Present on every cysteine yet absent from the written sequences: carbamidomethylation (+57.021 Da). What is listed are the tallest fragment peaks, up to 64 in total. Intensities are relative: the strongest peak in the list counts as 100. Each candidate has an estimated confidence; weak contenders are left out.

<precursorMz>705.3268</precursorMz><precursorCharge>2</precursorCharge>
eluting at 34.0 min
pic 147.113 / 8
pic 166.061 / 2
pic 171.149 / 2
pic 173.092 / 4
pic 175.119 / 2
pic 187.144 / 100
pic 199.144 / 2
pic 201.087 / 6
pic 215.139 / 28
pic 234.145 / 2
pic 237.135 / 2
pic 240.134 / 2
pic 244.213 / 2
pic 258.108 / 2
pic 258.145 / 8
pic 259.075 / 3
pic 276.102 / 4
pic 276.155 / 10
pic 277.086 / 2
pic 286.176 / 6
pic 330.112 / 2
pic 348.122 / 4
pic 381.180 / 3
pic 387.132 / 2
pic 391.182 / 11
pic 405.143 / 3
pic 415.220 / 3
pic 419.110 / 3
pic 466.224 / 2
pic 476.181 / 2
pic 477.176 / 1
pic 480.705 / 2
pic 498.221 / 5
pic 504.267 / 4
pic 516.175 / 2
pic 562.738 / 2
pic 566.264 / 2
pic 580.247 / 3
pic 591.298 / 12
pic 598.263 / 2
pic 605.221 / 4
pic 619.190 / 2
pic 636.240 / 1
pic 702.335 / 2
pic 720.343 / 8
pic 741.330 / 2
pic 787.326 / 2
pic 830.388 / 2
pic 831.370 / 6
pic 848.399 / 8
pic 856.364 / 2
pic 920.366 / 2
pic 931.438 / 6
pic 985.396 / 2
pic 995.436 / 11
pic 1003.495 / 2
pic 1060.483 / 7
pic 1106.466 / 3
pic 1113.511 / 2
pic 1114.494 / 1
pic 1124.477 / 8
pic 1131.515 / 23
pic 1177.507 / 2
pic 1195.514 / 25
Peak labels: 147.113 is y1+ | 173.092 is internal AE-CO | 187.144 is a2+ | 201.087 is internal AE | 215.139 is b2+ | 258.108 is internal QE | 258.145 is y2-H2O+ | 259.075 is internal EM(+15.99)-H2O | 276.102 is internal M(+15.99)Q | 276.155 is y2+ | 277.086 is internal EM(+15.99) | 286.176 is b3+ | 330.112 is internal AEM(+15.99)-H2O | 348.122 is internal AEM(+15.99) | 387.132 is internal EM(+15.99)Q-H2O | 391.182 is y3+ | 405.143 is internal EM(+15.99)Q | 415.220 is b4+ | 466.224 is y8-CH4SO++ | 476.181 is internal AEM(+15.99)Q | 498.221 is y8++ | 504.267 is y4+ | 562.738 is y9++ | 566.264 is y10-CH4SO++ | 591.298 is y5+ | 598.263 is y10++ | 702.335 is y6-H2O+ | 720.343 is y6+ | 830.388 is y7-H2O+ | 831.370 is y7-NH3+ | 848.399 is y7+ | 931.438 is y8-CH4SO+ | 995.436 is y8+ | 1060.483 is y9-CH4SO+ | 1106.466 is y9-H2O+ | 1124.477 is y9+ | 1131.515 is y10-CH4SO+ | 1177.507 is y10-H2O+ | 1195.514 is y10+
Sequences that fit: {"TIAEM(+15.99)QESIDEK": 0.99}
Modifications: oxidation on M5 | Chemical formula: C57H96N14O25S | Matched intensity: 87% | Organism: Entamoeba histolytica | Precursor neutral mass: 1408.639 Da | Order taken from the database: T1-I2

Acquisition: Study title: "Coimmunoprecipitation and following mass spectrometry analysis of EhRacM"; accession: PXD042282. Source organism: Entamoeba histolytica HM-1:IMSS. Conditions of this sample: strain: HM-1:IMSS; material: trophozoites; genotype: HA-EhRacM overexpression; treatment: DSP crosslinking; medium: BIS medium; extract: anti-HA co-immunoprecipitation eluate. Digested with trypsin. MS used: Orbitrap Fusion Lumos.